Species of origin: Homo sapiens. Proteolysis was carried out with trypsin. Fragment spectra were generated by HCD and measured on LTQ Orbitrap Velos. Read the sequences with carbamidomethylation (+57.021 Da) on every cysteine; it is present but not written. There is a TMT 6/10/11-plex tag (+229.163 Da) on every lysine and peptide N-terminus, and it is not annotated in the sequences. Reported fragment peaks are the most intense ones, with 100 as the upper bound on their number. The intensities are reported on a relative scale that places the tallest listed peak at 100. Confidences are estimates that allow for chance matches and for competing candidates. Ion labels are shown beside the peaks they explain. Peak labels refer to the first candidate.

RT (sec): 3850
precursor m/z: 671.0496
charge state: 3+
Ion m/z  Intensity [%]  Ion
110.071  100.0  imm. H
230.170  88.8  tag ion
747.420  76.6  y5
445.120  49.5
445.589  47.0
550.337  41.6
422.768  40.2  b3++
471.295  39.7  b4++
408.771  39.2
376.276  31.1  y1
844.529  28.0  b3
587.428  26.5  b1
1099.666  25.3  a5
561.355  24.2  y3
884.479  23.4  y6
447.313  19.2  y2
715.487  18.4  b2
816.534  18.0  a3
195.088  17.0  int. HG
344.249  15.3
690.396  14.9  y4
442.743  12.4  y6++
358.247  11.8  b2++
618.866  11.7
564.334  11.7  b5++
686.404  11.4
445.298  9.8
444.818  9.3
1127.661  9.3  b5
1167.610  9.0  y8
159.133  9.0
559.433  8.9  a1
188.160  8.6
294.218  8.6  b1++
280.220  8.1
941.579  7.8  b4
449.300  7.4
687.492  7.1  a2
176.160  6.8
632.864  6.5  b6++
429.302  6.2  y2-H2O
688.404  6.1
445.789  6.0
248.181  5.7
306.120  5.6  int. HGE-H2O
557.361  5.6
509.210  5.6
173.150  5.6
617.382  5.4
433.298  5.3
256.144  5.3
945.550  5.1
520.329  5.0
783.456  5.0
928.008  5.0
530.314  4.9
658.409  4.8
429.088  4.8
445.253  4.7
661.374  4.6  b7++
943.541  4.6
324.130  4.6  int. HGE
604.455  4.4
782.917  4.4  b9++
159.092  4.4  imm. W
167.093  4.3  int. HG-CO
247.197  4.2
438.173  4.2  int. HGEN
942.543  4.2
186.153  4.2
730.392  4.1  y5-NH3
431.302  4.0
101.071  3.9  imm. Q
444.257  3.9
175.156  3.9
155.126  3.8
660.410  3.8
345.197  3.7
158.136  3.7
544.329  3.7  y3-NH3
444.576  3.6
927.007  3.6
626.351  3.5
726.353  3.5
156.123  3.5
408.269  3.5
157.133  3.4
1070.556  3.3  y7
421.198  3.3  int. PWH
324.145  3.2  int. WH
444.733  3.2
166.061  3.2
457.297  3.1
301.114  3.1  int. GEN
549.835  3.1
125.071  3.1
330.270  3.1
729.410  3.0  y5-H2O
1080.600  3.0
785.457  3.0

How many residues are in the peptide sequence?
It has 11 residues.

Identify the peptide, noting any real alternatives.
1. KQEPWHGENAK | confident, 99%

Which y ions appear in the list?
y1, y2, y3, y4, y5, y6, y7 and y8.

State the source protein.
Semenogelin-1 (SEMG1, P04279), residues 394 to 404.

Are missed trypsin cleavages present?
Missed cleavages: 1; C-terminal to K1.